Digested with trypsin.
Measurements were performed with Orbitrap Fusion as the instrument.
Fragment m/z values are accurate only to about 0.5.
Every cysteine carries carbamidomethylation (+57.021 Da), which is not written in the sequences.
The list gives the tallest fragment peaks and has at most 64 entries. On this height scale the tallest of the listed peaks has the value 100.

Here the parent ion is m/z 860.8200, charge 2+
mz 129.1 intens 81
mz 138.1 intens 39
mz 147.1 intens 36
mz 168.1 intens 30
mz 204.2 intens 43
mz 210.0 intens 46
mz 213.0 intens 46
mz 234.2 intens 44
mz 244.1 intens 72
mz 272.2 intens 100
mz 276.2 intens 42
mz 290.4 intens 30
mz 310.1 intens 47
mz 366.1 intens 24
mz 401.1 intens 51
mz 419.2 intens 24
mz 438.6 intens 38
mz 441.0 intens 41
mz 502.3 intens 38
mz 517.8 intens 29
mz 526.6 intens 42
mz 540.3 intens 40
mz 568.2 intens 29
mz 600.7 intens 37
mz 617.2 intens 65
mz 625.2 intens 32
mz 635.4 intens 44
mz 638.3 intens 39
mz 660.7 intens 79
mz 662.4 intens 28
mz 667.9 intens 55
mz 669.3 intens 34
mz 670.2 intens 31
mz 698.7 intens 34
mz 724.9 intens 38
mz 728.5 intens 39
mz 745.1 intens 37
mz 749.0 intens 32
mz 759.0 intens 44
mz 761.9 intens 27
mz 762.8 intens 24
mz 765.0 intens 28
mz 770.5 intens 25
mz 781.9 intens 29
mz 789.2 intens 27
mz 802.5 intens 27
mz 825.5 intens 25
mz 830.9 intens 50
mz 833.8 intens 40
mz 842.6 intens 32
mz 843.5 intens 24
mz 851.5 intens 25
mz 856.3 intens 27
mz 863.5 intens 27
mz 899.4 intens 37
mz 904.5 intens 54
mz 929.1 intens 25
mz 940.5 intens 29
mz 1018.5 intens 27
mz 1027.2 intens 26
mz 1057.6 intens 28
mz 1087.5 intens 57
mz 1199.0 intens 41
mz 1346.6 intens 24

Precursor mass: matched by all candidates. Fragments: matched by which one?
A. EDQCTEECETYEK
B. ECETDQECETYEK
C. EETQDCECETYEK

Choice B, ECETDQECETYEK. Matched b and y ions stand at 6 for A, 8 for B and 6 for C.

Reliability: very high
Marked peaks:
* 129.1 = y1-H2O
* 147.1 = y1
* 276.2 = y2
* 401.1 = b3-H2O
* 419.2 = b3
* 540.3 = y4
* 617.2 = b5-H2O
* 635.4 = b5
* 669.3 = y5
* 940.5 = y7-H2O